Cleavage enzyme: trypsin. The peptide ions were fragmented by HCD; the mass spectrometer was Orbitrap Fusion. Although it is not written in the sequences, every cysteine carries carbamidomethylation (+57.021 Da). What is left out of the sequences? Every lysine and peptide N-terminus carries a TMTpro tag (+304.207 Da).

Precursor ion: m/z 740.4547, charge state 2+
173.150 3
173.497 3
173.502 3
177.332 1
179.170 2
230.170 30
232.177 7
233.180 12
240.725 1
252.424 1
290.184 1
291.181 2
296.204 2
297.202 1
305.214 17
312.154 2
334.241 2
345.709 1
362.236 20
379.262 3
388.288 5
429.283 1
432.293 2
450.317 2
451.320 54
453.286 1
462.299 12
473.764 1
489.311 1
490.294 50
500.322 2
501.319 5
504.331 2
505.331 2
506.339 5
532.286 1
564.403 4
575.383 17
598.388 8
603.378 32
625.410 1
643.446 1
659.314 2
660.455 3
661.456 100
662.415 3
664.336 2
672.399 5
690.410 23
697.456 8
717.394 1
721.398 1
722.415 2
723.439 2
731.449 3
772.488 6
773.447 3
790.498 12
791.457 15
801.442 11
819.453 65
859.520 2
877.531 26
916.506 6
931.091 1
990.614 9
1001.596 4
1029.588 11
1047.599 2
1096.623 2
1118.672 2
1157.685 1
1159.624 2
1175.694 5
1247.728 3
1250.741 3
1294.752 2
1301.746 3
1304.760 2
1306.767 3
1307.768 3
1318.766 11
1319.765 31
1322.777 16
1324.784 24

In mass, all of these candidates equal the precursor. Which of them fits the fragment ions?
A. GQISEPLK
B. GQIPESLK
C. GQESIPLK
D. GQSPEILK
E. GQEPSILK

A fits best.

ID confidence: 99%
Fragment matches:
- y3, 661.46
- b5, 819.45
- y1, 451.32
- b2, 490.29
- b3, 603.38
- y5, 877.53
- b4, 690.41
- b1, 362.24
- a3, 575.38
- tag ion, 305.21
- a5, 791.46
- a2, 462.30
- y4, 790.50
- b7, 1029.59
- b5-H2O, 801.44
- y6, 990.61
- y4-H2O, 772.49
- b6, 916.51
- b4-H2O, 672.40
- y2, 564.40
- a7, 1001.60
- precursor-H2O^2, 731.45
- a4, 662.42
- y7, 1118.67
- y5-H2O, 859.52
- a1, 334.24
- y3-H2O, 643.45